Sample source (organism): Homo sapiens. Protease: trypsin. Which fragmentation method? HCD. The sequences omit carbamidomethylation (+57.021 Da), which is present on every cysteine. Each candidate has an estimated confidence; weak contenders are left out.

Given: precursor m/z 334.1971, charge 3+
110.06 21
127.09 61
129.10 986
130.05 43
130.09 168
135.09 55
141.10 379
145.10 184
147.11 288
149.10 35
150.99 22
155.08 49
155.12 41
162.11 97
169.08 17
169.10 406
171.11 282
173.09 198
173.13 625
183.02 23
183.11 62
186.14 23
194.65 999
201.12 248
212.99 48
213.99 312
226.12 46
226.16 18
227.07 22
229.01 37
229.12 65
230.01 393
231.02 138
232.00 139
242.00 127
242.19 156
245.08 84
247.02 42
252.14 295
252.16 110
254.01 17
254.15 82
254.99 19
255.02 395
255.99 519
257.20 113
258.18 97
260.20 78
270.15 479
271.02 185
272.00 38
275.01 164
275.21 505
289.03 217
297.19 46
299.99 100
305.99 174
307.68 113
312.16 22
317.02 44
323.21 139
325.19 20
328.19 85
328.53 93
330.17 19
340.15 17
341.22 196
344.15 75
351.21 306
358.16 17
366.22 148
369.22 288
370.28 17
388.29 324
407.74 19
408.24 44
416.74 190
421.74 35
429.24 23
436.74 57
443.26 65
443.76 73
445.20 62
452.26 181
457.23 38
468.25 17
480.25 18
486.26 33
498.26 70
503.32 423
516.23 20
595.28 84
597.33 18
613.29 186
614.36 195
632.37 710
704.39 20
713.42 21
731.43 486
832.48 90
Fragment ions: 147.11 is y1, 275.21 is y2, 388.29 is y3, 194.65 is y3++, 503.32 is y4, 252.16 is y4++, 632.37 is y5, 731.43 is y6, 366.22 is y6++, 832.48 is y7, 416.74 is y7++, 452.26 is y8++, 169.10 is b2, 270.15 is b3, 369.22 is b4, 498.26 is b5, 613.29 is b6, 129.10 is y1-H2O, 130.09 is y1-NH3, 257.20 is y2-H2O, 258.18 is y2-NH3, 370.28 is y3-H2O, 186.14 is y3-NH3++, 307.68 is y5-H2O++, 713.42 is y6-H2O, 407.74 is y7-H2O++, 443.26 is y8-H2O++, 252.14 is b3-H2O, 351.21 is b4-H2O, 480.25 is b5-H2O, 595.28 is b6-H2O, 141.10 is a2, 341.22 is a4, 328.19 is p-H2O+++, 145.10 is int AT-CO, 155.08 is int AT-H2O, 173.09 is int AT, 173.13 is int TV-CO, 183.11 is int TV-H2O, 201.12 is int TV, 227.07 is int ED-H2O, 229.12 is int VE, 242.19 is int LK, 245.08 is int ED, 312.16 is int TVE-H2O, 330.17 is int TVE, 340.15 is int EDL-H2O, 344.15 is int VED, 358.16 is int EDL, 445.20 is int TVED, 457.23 is int VEDL, 486.26 is int EDLK, 328.53 is p-H2O+++ 13C, 443.76 is y8-H2O++ 13C
Putative peptide: PATVEDLKK (confidence 99%)
Calculated mass: 999.5601 Da; Mass error: +9.4 ppm; Matched intensity: 70%; Protein's organism: Homo sapiens; Observed mass: 999.569 Da; Order not fixed by the main ion series: none